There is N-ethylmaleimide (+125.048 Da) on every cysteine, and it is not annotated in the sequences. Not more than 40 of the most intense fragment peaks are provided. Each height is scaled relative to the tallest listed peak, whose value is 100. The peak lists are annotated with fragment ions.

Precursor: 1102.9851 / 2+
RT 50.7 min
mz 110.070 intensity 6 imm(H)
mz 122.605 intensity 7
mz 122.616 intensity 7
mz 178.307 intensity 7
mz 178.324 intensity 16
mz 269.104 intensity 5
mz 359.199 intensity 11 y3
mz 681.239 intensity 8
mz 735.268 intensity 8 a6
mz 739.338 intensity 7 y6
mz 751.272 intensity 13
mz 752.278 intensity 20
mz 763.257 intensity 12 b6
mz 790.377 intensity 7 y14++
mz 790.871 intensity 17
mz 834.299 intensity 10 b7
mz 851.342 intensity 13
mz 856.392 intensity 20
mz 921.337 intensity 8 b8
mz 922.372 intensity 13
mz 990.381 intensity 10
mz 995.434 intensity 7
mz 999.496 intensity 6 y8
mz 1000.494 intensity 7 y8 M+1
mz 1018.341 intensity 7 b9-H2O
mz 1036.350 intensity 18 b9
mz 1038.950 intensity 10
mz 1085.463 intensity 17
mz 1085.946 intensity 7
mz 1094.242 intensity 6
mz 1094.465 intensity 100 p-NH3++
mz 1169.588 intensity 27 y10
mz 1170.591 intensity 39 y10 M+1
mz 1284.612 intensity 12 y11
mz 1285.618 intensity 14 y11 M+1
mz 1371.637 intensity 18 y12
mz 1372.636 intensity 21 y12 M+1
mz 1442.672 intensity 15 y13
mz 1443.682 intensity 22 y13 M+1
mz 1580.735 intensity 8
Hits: {"ESYDMHASN[Deamidated]GILFNHESPR": "90%"}
Mods: deamidation on N9; Formula: C94H137N27O33S; Theoretical neutral mass: 2203.9593 Da; Explained intensity: 64%; Cleavages seen: 8 of 18; Observed mass: 2203.956 Da; Residues the ladder does not order: E1-M5, G10-I11, L12-F13, N14-E16, S17-R19

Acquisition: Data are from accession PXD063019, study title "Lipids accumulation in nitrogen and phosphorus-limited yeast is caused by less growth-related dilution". The study covers Yarrowia lipolytica and Rhodotorula toruloides. Sample details: strain: IFO0880; material: cells; method: label-free data-dependent acquisition, Orbitrap Fusion Lumos. Proteins were proteolysed with trypsin. Fragmentation type: HCD.